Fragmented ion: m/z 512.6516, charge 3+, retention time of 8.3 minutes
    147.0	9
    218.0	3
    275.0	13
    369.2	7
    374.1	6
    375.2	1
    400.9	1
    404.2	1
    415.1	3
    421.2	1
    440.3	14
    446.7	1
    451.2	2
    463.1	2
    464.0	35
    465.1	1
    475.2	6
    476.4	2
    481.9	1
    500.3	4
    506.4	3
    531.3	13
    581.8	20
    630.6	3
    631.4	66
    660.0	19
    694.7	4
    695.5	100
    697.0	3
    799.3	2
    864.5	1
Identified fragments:
- y1+ +Q, 147.0
- y2+ +A, 218.0
- y3+ +G, 275.0
- y4+ +V, 374.1
- y5+ +T, 475.2
- b1++ +[+304.2054]-K[+304.2054], 369.2
- b4++ +PQV, 531.3
- b5++ +T, 581.8
- b6++ +V, 631.4
- b7++ +G, 660.0
- b8++ +A, 695.5
- y4+ isotope, 375.2
Suggested sequence: [+304.2054]-K[+304.2054]PQVTVGAQ
Reliability: 0.99
Mods: an iTRAQ 8-plex tag on the N-terminus and an iTRAQ 8-plex tag on K1
Molecular formula: C54[13C]14H118N18[15N]2O19
Calculated monoisotopic mass: 1534.9293 Da
Precursor error: +2.4 ppm
Bond coverage: 6 of 8
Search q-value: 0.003
From protein: Triosephosphate isomerase (TPI1, P00942)
Protein's organism: Saccharomyces cerevisiae
Specificity: one end was not made by the enzyme

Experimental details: In terms of species, the sample is from Saccharomyces cerevisiae. The peptides come from proteins digested with trypsin. The technique used to fragment the peptides was CID. Expect fragment mass errors of up to 0.5 m/z.